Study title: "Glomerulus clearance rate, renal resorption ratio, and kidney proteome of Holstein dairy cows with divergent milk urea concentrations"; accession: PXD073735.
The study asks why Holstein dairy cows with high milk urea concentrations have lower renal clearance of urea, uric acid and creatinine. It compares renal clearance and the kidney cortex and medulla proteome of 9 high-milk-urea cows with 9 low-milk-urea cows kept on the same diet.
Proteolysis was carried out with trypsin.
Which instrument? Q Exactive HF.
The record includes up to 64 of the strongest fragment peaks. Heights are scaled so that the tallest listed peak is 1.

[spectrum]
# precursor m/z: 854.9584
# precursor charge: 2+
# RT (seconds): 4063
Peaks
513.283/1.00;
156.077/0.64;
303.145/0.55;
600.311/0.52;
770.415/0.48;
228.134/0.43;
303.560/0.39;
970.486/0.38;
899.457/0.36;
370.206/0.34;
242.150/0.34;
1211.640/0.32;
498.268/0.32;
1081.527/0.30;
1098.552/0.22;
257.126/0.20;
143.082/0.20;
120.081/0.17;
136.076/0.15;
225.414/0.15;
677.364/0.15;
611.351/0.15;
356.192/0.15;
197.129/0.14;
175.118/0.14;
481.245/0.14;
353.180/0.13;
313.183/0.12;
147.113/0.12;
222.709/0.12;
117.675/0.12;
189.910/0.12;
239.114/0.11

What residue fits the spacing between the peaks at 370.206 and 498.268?
The observed gap, 128.062, agrees with the residue mass of glutamine (Q), 128.059.

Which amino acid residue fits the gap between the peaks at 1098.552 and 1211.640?
Delta = 113.088; match: leucine or isoleucine (L/I) (residue mass 113.084).

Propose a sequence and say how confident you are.
#1 AAVQQLQAEGLSPLFH (0.99)

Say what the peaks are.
[(513.28, "y4"), (156.08, "y1"), (303.15, "y2"), (600.31, "y5"), (770.42, "y7"), (228.13, "int VQ"), (970.49, "y9"), (899.46, "y8"), (370.21, "b4"), (242.15, "b3"), (1211.64, "y11"), (498.27, "b5"), (1081.53, "y10-NH3"), (1098.55, "y10"), (257.13, "int QQ"), (143.08, "b2"), (120.08, "F immonium"), (611.35, "b6"), (356.19, "int VQQ"), (481.25, "b5-NH3"), (353.18, "b4-NH3")]

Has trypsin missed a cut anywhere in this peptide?
Count: 0.

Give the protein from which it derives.
Carbonyl reductase [NADPH] 1 (CBR1, Q3SZD7), residues 45 to 60.

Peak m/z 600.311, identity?
Identity of m/z 600.311: y5 - the last 5 residues (SPLFH), charge 1+.